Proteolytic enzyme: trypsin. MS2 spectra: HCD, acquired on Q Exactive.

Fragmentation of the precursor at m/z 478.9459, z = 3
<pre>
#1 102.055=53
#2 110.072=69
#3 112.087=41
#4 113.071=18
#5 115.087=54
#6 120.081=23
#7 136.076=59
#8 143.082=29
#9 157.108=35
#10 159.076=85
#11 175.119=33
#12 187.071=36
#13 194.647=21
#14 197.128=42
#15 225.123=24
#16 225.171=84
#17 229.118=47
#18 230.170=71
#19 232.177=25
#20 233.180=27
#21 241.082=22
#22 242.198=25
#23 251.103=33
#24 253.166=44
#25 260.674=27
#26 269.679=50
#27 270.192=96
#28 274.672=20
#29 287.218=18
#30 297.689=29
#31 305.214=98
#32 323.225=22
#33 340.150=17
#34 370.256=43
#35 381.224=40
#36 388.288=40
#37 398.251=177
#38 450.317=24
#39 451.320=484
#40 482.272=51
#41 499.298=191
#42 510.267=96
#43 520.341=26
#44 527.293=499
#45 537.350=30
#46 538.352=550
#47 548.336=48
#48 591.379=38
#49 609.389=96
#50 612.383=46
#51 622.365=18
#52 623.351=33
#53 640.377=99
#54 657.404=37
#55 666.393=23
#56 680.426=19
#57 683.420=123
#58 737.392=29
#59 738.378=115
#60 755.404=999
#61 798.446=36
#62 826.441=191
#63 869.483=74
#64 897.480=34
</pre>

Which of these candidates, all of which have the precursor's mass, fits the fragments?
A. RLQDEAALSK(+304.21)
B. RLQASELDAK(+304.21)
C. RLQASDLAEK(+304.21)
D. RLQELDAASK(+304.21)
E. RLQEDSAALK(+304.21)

Candidate D, RLQELDAASK(+304.21). Series b and y, matched ions: 6 for A, 4 for B, 3 for C, 12 for D and 4 for E.

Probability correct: 99%
Assignments:
m/z 102.055: imm. E
m/z 112.087: imm. R-NH3
m/z 115.087: int(AA-CO)
m/z 143.082: int(AA)
m/z 159.076: int(AS)
m/z 187.071: int(DA)
m/z 229.118: int(LD)
m/z 242.198: a(2)
m/z 253.166: b(2)-NH3
m/z 260.674: y(2)-H2O++
m/z 269.679: y(2)++
m/z 270.192: b(2)
m/z 305.214: cleaved tag
m/z 370.256: a(3)
m/z 381.224: b(3)-NH3
m/z 398.251: b(3)
m/z 451.320: y(1)
m/z 499.298: a(4)
m/z 510.267: b(4)-NH3
m/z 520.341: y(2)-H2O
m/z 527.293: b(4)
m/z 538.352: y(2)
m/z 591.379: y(3)-H2O
m/z 609.389: y(3)
m/z 612.383: a(5)
m/z 622.365: b(5)-H2O
m/z 623.351: b(5)-NH3
m/z 640.377: b(5)
m/z 680.426: y(4)
m/z 737.392: b(6)-H2O
m/z 738.378: b(6)-NH3
m/z 755.404: b(6)
m/z 798.446: a(7)
m/z 826.441: b(7)
m/z 869.483: a(8)
m/z 897.480: b(8)